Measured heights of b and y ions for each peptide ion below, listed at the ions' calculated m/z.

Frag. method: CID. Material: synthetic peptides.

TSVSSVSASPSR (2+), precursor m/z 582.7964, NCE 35
#1 189.087 [2] b(2)
#2 288.155 [4] b(3)
#3 359.204 [45] y(3)
#4 375.187 [5] b(4)
#5 446.236 [68] y(4)
#6 462.219 [4] b(5)
#7 488.757 [12] y(10)²⁺
#8 517.273 [36] y(5)
#9 532.273 [1] y(11)²⁺
#10 561.288 [22] b(6)
#11 604.305 [100] y(6)
#12 648.320 [8] b(7)
#13 703.373 [26] y(7)
#14 719.357 [13] b(8)
#15 790.405 [20] y(8)
#16 806.389 [12] b(9)
#17 877.437 [39] y(9)
#18 976.506 [9] y(10)

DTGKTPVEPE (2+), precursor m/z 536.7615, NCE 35
#1 217.082 [3] b(2)
#2 245.113 [59] y(2)
#3 374.156 [3] y(3)
#4 402.198 [4] b(4)
#5 463.235 [4] b(9)²⁺
#6 479.248 [2] y(9)²⁺
#7 503.246 [5] b(5)
#8 570.277 [5] y(5)
#9 671.325 [8] y(6)
#10 699.367 [10] b(7)
#11 828.410 [100] b(8)
#12 856.441 [12] y(8)

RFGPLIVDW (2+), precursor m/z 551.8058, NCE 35
#1 205.097 [35] y(1)
#2 229.629 [1] b(4)²⁺
#3 304.177 [4] b(2)
#4 320.124 [76] y(2)
#5 342.713 [2] b(6)²⁺
#6 361.198 [2] b(3)
#7 392.247 [4] b(7)²⁺
#8 419.193 [48] y(3)
#9 449.761 [14] b(8)²⁺
#10 458.251 [2] b(4)
#11 532.277 [7] y(4)
#12 571.335 [10] b(5)
#13 684.419 [83] b(6)
#14 742.413 [2] y(6)
#15 783.488 [100] b(7)
#16 799.435 [3] y(7)
#17 898.515 [72] b(8)

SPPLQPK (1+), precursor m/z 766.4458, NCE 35
#1 244.166 [2] y(2)
#2 282.145 [2] b(3)
#3 372.224 [3] y(3)
#4 395.229 [7] b(4)
#5 485.308 [2] y(4)
#6 523.287 [100] b(5)
#7 582.361 [21] y(5)
#8 620.340 [3] b(6)
#9 679.414 [5] y(6)